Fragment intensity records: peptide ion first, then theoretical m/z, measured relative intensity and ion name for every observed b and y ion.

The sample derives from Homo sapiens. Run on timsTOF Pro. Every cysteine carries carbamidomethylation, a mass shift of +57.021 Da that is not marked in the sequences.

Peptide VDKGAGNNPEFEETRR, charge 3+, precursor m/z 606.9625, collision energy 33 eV
MZ=419.214|INT=0.64 y6^2+
MZ=532.262|INT=0.96 y8^2+
MZ=674.816|INT=0.72 y11^2+
MZ=738.845|INT=1.00 y13^2+
MZ=756.363|INT=0.44 b8
MZ=802.892|INT=0.68 y14^2+
MZ=837.421|INT=0.37 y6
MZ=860.406|INT=0.88 y15^2+

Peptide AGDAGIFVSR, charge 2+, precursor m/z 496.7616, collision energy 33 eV
MZ=262.151|INT=0.72 y2
MZ=361.219|INT=0.63 y3
MZ=508.288|INT=1.00 y4
MZ=621.372|INT=0.42 y5
MZ=678.393|INT=0.45 y6
MZ=749.430|INT=0.90 y7
MZ=864.457|INT=0.38 y8
MZ=921.479|INT=0.25 y9

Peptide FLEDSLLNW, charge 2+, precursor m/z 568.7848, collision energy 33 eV
MZ=205.097|INT=0.45 y1
MZ=319.140|INT=1.00 y2
MZ=432.224|INT=0.20 y3
MZ=705.345|INT=0.71 b6
MZ=818.429|INT=0.29 b7

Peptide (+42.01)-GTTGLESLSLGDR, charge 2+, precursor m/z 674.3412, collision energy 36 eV
MZ=347.167|INT=0.73 y3
MZ=359.156|INT=0.81 b4
MZ=460.251|INT=0.63 y4
MZ=472.240|INT=0.29 b5
MZ=547.283|INT=0.97 y5
MZ=601.283|INT=1.00 b6
MZ=660.367|INT=0.51 y6
MZ=747.400|INT=0.75 y7
MZ=876.442|INT=0.75 y8
MZ=989.526|INT=0.55 y9
MZ=1046.548|INT=0.28 y10
MZ=1173.563|INT=0.52 b12

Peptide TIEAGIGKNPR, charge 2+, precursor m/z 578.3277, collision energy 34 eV
MZ=415.219|INT=0.37 b4
MZ=514.310|INT=0.57 y4
MZ=571.331|INT=1.00 y5
MZ=642.346|INT=0.10 b7
MZ=741.437|INT=0.72 y7
MZ=812.474|INT=0.61 y8
MZ=941.516|INT=1.00 y9

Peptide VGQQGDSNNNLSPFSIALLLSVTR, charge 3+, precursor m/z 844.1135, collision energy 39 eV
MZ=375.235|INT=0.46 y3
MZ=413.214|INT=0.29 b4
MZ=462.267|INT=1.00 y4
MZ=575.351|INT=0.81 y5
MZ=585.263|INT=0.31 b6
MZ=658.900|INT=0.86 y12^2+
MZ=672.295|INT=0.30 b7
MZ=688.435|INT=0.32 y6
MZ=786.338|INT=0.16 b8
MZ=801.519|INT=0.26 y7
MZ=872.556|INT=0.46 y8
MZ=900.381|INT=0.27 b9
MZ=985.640|INT=0.46 y9
MZ=1014.424|INT=0.21 b10
MZ=1059.563|INT=0.23 y20^2+
MZ=1072.672|INT=0.34 y10
MZ=1123.592|INT=0.31 y21^2+
MZ=1127.508|INT=0.20 b11
MZ=1214.540|INT=0.19 b12
MZ=1316.794|INT=0.26 y12
MZ=1403.826|INT=0.31 y13

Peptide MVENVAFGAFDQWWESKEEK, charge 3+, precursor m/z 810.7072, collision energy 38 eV
MZ=360.159|INT=0.17 b3
MZ=573.270|INT=0.41 b5
MZ=620.325|INT=0.34 y5
MZ=749.368|INT=0.54 y6
MZ=756.344|INT=0.81 y11^2+
MZ=820.373|INT=0.69 y13^2+
MZ=893.907|INT=0.94 y14^2+
MZ=929.426|INT=1.00 y15^2+
MZ=935.447|INT=0.55 y7
MZ=978.960|INT=0.79 y16^2+
MZ=1100.503|INT=0.90 y18^2+
MZ=1121.526|INT=0.60 y8

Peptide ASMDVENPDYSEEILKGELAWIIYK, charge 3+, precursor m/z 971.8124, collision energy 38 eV
MZ=405.144|INT=0.66 b4
MZ=504.212|INT=0.54 b5
MZ=633.255|INT=0.48 b6
MZ=722.424|INT=0.46 y5
MZ=747.298|INT=0.70 b7
MZ=1084.070|INT=1.00 y18^2+
MZ=1141.091|INT=0.54 y19^2+
MZ=1205.612|INT=0.58 y20^2+

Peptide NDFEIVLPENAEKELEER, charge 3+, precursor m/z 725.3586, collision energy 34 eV
MZ=304.162|INT=1.00 y2
MZ=377.146|INT=0.80 b3
MZ=506.188|INT=0.39 b4
MZ=619.272|INT=0.58 b5
MZ=623.799|INT=0.73 y10^2+
MZ=672.326|INT=0.83 y11^2+
MZ=718.341|INT=0.33 b6
MZ=728.868|INT=0.71 y12^2+
MZ=778.402|INT=0.91 y13^2+
MZ=803.426|INT=0.45 y6
MZ=834.944|INT=0.77 y14^2+
MZ=899.465|INT=0.83 y15^2+
MZ=932.468|INT=0.37 y7
MZ=972.999|INT=0.73 y16^2+
MZ=1117.548|INT=0.39 y9
MZ=1343.644|INT=0.35 y11

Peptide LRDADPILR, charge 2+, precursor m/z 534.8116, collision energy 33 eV
MZ=270.192|INT=0.63 b2
MZ=456.257|INT=0.77 b4
MZ=613.367|INT=0.60 y5
MZ=781.420|INT=0.70 b7
MZ=799.431|INT=1.00 y7
MZ=894.504|INT=0.80 b8

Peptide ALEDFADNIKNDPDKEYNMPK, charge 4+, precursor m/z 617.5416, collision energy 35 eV
MZ=375.206|INT=1.00 y3
MZ=489.249|INT=0.44 y4
MZ=561.268|INT=0.60 y9^2+
MZ=652.312|INT=0.62 y5
MZ=675.803|INT=0.50 y11^2+
MZ=781.355|INT=0.47 y6
MZ=909.450|INT=0.60 y7
MZ=946.446|INT=0.78 y16^2+
MZ=1019.981|INT=0.69 y17^2+
MZ=1024.477|INT=0.36 y8
MZ=1112.497|INT=0.32 b19^2+
MZ=1478.694|INT=0.43 y12

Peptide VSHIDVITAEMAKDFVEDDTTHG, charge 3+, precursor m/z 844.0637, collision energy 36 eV
MZ=314.146|INT=0.80 y3
MZ=415.194|INT=0.73 y4
MZ=437.251|INT=0.75 b4
MZ=533.282|INT=0.93 b10^2+
MZ=552.278|INT=1.00 b5
MZ=645.247|INT=0.80 y6
MZ=651.346|INT=0.46 b6
MZ=755.882|INT=0.93 b14^2+
MZ=764.430|INT=0.59 b7
MZ=1047.470|INT=0.73 y19^2+
MZ=1065.557|INT=0.57 b10
MZ=1104.012|INT=0.62 y20^2+
MZ=1135.454|INT=0.50 y10
MZ=1172.542|INT=0.50 y21^2+
MZ=1263.549|INT=0.13 y11
MZ=1267.635|INT=0.59 b12

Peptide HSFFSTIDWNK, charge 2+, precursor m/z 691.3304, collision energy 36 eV
MZ=225.098|INT=0.63 b2
MZ=261.156|INT=0.53 y2
MZ=372.167|INT=0.29 b3
MZ=447.235|INT=0.43 y3
MZ=519.235|INT=0.46 b4
MZ=562.262|INT=1.00 y4
MZ=606.267|INT=0.39 b5
MZ=675.346|INT=0.55 y5
MZ=707.315|INT=0.40 b6
MZ=776.394|INT=0.38 y6
MZ=863.426|INT=0.36 y7
MZ=935.426|INT=0.46 b8
MZ=1010.494|INT=0.50 y8
MZ=1121.505|INT=0.30 b9
MZ=1157.563|INT=0.58 y9
MZ=1235.548|INT=0.40 b10
MZ=1244.595|INT=0.54 y10